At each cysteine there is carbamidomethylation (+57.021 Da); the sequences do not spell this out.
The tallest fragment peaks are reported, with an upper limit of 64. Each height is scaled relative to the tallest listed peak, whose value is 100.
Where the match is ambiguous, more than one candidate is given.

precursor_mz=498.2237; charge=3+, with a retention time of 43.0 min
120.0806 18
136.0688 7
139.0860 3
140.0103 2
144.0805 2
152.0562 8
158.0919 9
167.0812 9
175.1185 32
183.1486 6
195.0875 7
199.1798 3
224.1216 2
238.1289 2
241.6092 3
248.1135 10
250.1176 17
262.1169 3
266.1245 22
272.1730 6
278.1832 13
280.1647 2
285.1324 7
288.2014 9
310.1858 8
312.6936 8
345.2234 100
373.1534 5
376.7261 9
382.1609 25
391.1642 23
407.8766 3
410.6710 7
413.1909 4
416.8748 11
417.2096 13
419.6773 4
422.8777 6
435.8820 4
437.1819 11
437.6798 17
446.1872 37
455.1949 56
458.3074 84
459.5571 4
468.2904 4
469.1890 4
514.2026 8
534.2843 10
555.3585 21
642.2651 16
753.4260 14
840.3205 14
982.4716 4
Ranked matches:
* AGHFNDES[Phospho]PLGLR (99%)
Elemental formula: C61H94N19O23P
Precursor error: -1.0 ppm
Share of listed intensity explained: 55%
Cleavages seen: 8 of 12
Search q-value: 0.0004
Source protein: Rho guanine nucleotide exchange factor 2 (ARHGEF2, Q92974)
Location: 156-168
Organism: Homo sapiens
Specificity: one end was not made by the enzyme
Order not fixed by the main ion series: A1-H3, N5-D6, E7-S8
Peaks accounted for: imm(F) at 120.0806, y1-NH3 at 158.0919, y1 at 175.1185, internal GH at 195.0875, a3 at 238.1289, b3-H2O at 248.1135, internal FN at 262.1169, b3 at 266.1245, y5 2+ at 278.1832, internal HF at 285.1324, y2 at 288.2014, y6-H3PO4 2+ at 312.6936, y3 at 345.2234, b4 at 413.1909, y4 at 458.3074, b9-H3PO4 2+ at 469.1890, internal HFND at 514.2026, y5 at 555.3585, b6 at 642.2651, y7-H3PO4 at 753.4260, b8-H3PO4 at 840.3205

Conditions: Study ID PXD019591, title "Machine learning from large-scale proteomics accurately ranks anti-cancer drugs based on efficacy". Sample species: Homo sapiens. Recorded for this sample: material: cancer cell line. Proteins were digested with trypsin. Acquired on Q Exactive Plus.